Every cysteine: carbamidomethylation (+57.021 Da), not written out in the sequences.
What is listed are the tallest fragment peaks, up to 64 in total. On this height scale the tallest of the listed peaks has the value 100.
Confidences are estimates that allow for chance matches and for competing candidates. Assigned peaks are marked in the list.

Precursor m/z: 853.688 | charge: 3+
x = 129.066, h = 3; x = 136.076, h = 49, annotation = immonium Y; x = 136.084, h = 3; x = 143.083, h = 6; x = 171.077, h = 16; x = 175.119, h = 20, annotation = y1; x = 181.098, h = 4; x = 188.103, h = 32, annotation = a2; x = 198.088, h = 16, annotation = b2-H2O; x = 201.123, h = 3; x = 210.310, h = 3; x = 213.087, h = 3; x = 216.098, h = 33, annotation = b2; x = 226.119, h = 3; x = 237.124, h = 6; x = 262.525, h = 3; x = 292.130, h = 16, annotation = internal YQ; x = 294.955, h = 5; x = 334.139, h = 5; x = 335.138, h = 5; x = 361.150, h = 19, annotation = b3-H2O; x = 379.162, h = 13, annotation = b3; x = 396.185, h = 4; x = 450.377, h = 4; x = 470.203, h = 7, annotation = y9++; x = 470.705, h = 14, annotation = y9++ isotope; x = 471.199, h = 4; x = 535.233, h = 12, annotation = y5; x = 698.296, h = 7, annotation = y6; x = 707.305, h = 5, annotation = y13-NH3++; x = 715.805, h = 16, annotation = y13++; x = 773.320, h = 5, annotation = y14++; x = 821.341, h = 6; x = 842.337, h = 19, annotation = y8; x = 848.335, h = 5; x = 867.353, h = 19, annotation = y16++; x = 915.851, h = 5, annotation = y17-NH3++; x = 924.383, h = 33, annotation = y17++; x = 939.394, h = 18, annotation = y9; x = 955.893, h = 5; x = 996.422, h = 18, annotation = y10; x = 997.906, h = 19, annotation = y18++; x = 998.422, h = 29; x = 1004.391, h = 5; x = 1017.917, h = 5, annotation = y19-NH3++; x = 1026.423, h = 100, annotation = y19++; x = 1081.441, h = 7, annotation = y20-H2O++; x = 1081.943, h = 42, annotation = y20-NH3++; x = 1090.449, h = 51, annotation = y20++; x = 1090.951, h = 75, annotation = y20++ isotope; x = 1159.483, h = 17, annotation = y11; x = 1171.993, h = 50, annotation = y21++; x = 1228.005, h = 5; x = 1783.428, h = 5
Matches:
#1 NTYQGFNGMDRDYGPGSYGGMDR isolated at M+1 (90%)
Modifications: none | Molecular formula: C107H152N32O38S2 | Calculated mass: 2557.0387 Da | Intensity explained: 84% | Precursor neutral mass: 2558.042 Da (M+1 peak)

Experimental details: The sample material stems from Homo sapiens. Cleaved with trypsin. Precursors were fragmented using HCD.